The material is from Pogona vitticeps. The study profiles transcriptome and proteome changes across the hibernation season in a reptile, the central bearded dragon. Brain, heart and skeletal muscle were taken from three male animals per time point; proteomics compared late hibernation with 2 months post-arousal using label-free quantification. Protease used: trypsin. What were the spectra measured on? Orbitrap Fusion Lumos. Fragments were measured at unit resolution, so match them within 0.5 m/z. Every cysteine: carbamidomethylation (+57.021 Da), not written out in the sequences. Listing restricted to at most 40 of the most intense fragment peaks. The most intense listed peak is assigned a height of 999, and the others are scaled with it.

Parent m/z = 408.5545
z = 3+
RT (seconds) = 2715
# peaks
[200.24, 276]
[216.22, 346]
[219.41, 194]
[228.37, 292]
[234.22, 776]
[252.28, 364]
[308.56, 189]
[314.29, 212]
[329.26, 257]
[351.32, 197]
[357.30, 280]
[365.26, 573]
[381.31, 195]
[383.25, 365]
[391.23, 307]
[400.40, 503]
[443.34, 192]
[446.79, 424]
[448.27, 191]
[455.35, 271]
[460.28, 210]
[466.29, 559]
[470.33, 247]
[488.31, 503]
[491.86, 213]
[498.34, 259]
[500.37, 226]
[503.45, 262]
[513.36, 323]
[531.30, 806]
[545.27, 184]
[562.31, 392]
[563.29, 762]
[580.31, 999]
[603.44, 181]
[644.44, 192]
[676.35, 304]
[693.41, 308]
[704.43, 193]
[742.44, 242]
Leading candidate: AKLSMLNTMSK (prob. 0.99)
Modified residues: none; Molecular formula: C51H94N14O16S2; Calculated monoisotopic mass: 1222.6414 Da; Precursor error: +0.2 ppm; Explained intensity: 40%; Backbone bonds with an ion: 7 of 10; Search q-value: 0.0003; Protein: Endophilin-A1 isoform X2 (SH3GL2, A0ABM5FRX4); Position in protein: 66-76; Order taken from the database: A1-K2, L3-S4, S10-K11
Assignments: 200.24 -> b2, 234.22 -> y2, 365.26 -> y3, 383.25 -> b4-NH3, 400.40 -> b4, 448.27 -> y4-H2O, 466.29 -> y4, 531.30 -> b5, 580.31 -> y5, 644.44 -> b6, 693.41 -> y6